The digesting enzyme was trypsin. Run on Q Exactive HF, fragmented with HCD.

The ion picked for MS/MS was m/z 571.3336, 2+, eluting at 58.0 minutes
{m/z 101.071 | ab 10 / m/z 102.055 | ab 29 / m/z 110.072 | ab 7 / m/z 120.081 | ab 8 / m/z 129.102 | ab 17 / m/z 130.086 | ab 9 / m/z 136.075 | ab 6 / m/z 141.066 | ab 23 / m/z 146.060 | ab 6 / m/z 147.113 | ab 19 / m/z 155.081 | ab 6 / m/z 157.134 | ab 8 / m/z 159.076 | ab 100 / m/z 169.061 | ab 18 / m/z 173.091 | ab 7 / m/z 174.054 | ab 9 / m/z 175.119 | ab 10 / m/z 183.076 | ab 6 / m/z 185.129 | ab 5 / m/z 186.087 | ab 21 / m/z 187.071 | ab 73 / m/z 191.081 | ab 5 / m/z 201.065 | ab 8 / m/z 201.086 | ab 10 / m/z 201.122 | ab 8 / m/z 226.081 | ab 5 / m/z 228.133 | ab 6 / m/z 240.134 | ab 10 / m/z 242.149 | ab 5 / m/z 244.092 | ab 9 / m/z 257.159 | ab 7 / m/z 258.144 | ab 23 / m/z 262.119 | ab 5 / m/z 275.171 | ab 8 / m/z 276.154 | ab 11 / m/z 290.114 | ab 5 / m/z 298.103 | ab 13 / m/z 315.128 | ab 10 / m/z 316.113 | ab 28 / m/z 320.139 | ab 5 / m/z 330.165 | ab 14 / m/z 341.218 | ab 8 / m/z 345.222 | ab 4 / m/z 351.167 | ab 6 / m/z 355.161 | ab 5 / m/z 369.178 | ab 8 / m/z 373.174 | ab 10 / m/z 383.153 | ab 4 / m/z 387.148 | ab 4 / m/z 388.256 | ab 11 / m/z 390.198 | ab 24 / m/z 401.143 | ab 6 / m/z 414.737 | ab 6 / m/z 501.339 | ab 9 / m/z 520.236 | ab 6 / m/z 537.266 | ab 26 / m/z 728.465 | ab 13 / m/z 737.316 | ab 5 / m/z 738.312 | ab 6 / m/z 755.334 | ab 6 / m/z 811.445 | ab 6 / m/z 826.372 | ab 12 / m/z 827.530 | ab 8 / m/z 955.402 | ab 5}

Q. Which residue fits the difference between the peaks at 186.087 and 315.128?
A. The interval measures 129.041 and matches glutamate (E), residue mass 129.043.

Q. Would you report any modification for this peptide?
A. No, there is none to report.

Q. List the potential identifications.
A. ANEVNLLLQK (almost certain, 99%)

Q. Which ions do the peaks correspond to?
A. 102.055 -> imm(E) | 258.144 -> y2-NH3 | 186.087 -> b2 | 147.113 -> y1 | 169.061 -> b2-NH3 | 129.102 -> y1-H2O | 728.465 -> y6 | 298.103 -> b3-NH3 | 388.256 -> y3 | 315.128 -> b3 | 101.071 -> imm(Q) | 130.086 -> y1-NH3 | 501.339 -> y4 | 341.218 -> internal NLL | 827.530 -> y7 | 275.171 -> y2 | 257.159 -> y2-H2O